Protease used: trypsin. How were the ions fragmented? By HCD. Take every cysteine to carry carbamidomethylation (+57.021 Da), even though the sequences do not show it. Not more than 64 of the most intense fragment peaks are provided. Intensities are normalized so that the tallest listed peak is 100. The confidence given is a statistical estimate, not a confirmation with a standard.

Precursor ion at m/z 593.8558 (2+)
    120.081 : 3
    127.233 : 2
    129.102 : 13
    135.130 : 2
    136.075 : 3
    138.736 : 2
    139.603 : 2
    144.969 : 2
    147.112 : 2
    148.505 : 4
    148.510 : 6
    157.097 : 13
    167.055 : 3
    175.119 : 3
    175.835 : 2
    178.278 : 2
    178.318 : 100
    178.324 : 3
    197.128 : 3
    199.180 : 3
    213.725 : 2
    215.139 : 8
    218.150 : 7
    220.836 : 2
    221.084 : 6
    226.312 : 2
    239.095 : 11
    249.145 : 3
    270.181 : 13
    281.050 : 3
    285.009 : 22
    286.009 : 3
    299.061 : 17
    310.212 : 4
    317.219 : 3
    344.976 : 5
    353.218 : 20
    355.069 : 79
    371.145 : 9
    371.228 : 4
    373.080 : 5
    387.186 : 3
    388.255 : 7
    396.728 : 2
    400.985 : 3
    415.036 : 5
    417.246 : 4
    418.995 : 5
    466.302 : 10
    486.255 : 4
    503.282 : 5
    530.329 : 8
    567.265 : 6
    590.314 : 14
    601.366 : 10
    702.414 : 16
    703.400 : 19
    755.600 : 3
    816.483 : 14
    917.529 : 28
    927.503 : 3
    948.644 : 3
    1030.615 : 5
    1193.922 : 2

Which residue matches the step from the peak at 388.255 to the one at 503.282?
Spacing 115.027 -> aspartate (D), residue mass 115.027.

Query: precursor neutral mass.
(m/z − 1.00728) × 2 = 1185.697 Da.

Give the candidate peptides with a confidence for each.
[+43.0058]-LITLISDAVAK (confidence 85%); alternatively anything else (confidence 15%)

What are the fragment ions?
ion	m/z
y1	147.112
y2	218.150
y3	317.219
y4	388.255
y5	503.282
y6	590.314
y7	703.400
y8	816.483
y9	917.529
y10	1030.615
b1	157.097
b2	270.181
b3	371.228
y5-NH3	486.255
b3-H2O	353.218
b4-H2O	466.302
a1	129.102
int. ISDA	387.186

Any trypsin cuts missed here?
The peptide contains none.

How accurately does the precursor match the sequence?
+0.1 ppm, based on a calculated m/z of 593.8557.